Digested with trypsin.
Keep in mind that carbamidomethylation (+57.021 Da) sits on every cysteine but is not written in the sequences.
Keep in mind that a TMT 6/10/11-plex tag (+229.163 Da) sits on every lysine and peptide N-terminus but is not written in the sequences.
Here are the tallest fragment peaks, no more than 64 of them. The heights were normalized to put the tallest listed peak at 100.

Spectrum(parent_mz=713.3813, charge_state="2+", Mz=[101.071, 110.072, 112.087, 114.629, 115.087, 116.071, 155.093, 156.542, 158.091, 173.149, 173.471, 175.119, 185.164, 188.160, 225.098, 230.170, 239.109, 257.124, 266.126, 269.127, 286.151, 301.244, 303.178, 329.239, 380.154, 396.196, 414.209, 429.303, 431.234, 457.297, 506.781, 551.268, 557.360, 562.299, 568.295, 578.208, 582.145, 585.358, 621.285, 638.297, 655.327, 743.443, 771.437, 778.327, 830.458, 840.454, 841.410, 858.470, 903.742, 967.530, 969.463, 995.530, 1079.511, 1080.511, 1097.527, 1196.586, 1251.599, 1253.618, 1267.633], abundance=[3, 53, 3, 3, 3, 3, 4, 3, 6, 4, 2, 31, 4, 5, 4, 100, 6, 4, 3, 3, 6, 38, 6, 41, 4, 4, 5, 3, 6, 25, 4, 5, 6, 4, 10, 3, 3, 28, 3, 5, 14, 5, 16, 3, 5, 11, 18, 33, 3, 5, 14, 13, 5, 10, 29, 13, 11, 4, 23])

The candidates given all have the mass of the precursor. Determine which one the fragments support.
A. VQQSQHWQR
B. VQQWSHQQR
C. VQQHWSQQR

Choose B, VQQWSHQQR.

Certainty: 99%
Annotation: 101.071 is imm(Q), 110.072 is imm(H), 112.087 is imm(R-NH3), 158.091 is y1-NH3, 175.119 is y1, 225.098 is internal SH, 230.170 is cleaved tag, 257.124 is internal QQ, 266.126 is internal HQ, 286.151 is y2-NH3, 301.244 is a1, 303.178 is y2, 329.239 is b1, 414.209 is y3-NH3, 429.303 is a2, 431.234 is y3, 457.297 is b2, 551.268 is y4-NH3, 557.360 is a3, 562.299 is b7^2, 568.295 is y4, 585.358 is b3, 638.297 is y5-NH3, 655.327 is y5, 743.443 is a4, 771.437 is b4, 840.454 is b5-H2O, 841.410 is y6, 858.470 is b5, 967.530 is a6, 969.463 is y7, 995.530 is b6, 1079.511 is y8-H2O, 1080.511 is y8-NH3, 1097.527 is y8